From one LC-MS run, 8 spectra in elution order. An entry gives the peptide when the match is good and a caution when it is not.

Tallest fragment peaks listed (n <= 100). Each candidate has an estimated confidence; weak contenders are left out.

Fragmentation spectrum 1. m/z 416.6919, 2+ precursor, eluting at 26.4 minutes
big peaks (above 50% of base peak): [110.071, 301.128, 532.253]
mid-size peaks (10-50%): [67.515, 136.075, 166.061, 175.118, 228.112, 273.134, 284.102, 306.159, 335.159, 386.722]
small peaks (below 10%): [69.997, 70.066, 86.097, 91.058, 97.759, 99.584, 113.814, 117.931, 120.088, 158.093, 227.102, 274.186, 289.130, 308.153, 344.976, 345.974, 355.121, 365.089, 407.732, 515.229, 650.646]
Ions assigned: none made
Peptide matches: not identified

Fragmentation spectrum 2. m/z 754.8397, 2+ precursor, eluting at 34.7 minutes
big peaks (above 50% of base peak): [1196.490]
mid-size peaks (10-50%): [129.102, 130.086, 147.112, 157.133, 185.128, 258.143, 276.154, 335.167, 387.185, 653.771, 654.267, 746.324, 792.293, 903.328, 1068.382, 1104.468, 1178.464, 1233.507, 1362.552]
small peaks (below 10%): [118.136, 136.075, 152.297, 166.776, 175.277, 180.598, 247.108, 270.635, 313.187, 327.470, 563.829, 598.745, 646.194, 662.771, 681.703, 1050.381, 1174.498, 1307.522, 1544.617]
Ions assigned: none made
Peptide matches: unidentified

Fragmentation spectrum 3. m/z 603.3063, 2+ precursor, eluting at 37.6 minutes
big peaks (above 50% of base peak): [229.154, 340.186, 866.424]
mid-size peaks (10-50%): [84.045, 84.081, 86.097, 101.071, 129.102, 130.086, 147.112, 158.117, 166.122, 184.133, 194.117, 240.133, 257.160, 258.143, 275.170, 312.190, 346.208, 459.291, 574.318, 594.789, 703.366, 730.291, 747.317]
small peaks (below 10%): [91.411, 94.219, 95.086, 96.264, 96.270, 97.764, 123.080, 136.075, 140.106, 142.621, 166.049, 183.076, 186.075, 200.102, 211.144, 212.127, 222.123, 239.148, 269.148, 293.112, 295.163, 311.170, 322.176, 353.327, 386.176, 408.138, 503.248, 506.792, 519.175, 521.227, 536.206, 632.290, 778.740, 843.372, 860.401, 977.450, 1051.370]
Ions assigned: none made
Peptide matches: unassigned

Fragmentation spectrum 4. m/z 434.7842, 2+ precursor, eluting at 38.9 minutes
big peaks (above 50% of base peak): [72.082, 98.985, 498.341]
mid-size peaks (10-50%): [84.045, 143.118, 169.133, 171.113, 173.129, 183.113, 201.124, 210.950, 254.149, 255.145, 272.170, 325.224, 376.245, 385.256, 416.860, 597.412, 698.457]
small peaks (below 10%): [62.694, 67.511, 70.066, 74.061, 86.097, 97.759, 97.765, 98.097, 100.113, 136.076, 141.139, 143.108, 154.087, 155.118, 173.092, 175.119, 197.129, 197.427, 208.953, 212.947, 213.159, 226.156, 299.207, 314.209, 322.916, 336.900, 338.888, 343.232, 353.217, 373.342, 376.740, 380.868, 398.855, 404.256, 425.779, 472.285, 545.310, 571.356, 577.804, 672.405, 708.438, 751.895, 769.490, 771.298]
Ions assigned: none made
Peptide matches: none found

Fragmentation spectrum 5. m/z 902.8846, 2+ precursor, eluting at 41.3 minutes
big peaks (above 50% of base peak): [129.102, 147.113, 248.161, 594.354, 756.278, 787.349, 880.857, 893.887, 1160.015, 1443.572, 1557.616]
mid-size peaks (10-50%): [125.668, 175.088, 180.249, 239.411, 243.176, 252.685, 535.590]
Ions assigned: none made
Peptide matches: unknown

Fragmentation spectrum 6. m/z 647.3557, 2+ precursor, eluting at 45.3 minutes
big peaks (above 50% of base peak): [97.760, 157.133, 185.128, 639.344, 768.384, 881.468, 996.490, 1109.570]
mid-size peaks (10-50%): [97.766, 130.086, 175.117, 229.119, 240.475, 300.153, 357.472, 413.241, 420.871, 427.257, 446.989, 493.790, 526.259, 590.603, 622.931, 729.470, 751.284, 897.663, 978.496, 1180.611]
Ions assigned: none made
Peptide matches: none found

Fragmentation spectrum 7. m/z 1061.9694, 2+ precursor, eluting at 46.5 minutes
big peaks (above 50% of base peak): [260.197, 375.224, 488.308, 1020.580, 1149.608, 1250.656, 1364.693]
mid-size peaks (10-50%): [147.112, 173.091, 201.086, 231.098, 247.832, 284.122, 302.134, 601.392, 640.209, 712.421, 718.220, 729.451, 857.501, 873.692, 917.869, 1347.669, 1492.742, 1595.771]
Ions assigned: none made
Peptide matches: none found

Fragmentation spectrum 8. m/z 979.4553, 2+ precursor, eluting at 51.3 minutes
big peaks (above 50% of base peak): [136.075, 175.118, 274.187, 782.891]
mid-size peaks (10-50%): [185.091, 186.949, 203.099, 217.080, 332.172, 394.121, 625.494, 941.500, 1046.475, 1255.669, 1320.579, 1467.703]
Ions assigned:
Y immonium 136.08
y1 175.12
b3 394.12
y12++ 782.89
y7 941.50
y11 1467.70
Peptide matches:
1. YDDPPDWQEILTYFR (leaning)

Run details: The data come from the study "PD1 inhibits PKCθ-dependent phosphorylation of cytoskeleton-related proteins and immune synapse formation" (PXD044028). The sample is from Homo sapiens. The digest was prepared with trypsin.